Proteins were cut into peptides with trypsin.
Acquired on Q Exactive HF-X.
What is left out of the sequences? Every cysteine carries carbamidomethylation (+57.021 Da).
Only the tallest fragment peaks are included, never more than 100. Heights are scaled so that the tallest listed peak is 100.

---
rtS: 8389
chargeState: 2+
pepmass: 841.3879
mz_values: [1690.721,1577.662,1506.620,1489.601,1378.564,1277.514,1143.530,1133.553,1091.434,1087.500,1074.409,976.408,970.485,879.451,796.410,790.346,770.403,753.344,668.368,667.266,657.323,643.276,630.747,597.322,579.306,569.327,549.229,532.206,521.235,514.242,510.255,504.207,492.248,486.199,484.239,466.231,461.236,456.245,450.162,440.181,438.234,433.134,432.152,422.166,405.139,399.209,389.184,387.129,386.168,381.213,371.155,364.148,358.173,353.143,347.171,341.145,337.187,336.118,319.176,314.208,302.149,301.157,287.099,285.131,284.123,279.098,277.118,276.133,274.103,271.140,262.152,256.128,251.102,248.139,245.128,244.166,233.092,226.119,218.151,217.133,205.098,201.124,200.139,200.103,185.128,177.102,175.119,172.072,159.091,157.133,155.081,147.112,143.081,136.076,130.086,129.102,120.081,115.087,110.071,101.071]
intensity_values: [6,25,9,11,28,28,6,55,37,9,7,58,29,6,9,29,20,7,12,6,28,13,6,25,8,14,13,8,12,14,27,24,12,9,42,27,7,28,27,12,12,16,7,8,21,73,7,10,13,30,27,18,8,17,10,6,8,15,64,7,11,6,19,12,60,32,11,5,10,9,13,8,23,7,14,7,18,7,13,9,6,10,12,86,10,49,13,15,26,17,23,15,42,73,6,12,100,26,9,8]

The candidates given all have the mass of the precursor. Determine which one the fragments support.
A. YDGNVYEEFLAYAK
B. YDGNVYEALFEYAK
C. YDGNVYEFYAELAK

Answer: B (YDGNVYEALFEYAK).

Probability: 99%
Marked peaks:
147.112 y(1)+
218.151 y(2)+
381.213 y(3)+
510.255 y(4)+
657.323 y(5)+
770.403 y(6)+
970.485 y(8)+
1133.553 y(9)+
279.098 b(2)+
336.118 b(3)+
450.162 b(4)+
549.229 b(5)+
129.102 y(1)-H2O+
130.086 y(1)-NH3+
200.139 y(2)-H2O+
201.124 y(2)-NH3+
492.248 y(4)-H2O+
432.152 b(4)-H2O+
433.134 b(4)-NH3+
532.206 b(5)-NH3+
251.102 a(2)+
422.166 a(4)+
521.235 a(5)+
271.140 int GNV
287.099 int DGN
364.148 int YEA
386.168 int DGNV
440.181 int FEY
461.236 int EALF
120.081 imm(F)
136.076 imm(Y)